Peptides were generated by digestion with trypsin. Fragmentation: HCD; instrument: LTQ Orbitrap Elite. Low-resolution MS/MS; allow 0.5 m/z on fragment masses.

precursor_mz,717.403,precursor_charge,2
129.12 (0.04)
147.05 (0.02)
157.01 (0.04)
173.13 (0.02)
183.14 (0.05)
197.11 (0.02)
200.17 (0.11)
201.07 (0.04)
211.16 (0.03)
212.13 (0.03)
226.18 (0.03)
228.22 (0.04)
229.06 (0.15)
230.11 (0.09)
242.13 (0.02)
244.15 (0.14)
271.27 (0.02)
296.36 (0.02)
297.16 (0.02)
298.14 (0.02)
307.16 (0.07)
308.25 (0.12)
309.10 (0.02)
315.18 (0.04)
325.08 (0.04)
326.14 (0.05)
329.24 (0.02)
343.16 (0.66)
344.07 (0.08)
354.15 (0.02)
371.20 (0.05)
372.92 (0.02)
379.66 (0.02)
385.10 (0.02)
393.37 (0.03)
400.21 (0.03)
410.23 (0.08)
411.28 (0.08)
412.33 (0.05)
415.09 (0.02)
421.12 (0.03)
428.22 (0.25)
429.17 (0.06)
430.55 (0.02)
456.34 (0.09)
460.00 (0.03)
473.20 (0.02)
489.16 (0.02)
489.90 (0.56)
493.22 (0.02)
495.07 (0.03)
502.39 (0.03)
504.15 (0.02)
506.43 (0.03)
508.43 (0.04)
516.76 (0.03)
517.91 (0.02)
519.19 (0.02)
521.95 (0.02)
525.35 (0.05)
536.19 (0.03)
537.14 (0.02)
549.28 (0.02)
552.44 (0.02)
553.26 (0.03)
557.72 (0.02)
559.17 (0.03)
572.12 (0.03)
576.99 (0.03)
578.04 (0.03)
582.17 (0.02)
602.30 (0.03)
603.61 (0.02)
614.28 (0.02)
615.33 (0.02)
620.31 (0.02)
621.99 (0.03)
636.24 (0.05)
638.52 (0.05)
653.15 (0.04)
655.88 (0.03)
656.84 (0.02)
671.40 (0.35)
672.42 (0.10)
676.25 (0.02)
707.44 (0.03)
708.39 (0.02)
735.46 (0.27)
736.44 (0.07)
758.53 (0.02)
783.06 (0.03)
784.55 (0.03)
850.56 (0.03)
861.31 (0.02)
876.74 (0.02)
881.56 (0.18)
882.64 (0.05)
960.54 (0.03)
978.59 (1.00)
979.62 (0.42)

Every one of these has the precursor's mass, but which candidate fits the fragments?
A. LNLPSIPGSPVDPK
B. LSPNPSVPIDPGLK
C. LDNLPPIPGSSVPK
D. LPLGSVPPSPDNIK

Candidate C.

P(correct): 95%
Annotated peaks: 129.12 -> y1-H2O+, 147.05 -> y1+, 211.16 -> b2-H2O+, 226.18 -> y2-H2O+, 229.06 -> b2+, 244.15 -> y2+, 315.18 -> a3+, 343.16 -> b3+ or y3+, 428.22 -> a4+, 456.34 -> b4+, 489.90 -> y10++, 525.35 -> a5+, 536.19 -> b5-NH3+, 553.26 -> b5+, 671.40 -> y7+, 672.42 -> y7+ isotope, 735.46 -> a7+, 784.55 -> y8+, 881.56 -> y9+, 882.64 -> y9+ isotope, 960.54 -> y10-H2O+, 978.59 -> y10+, 979.62 -> y10+ isotope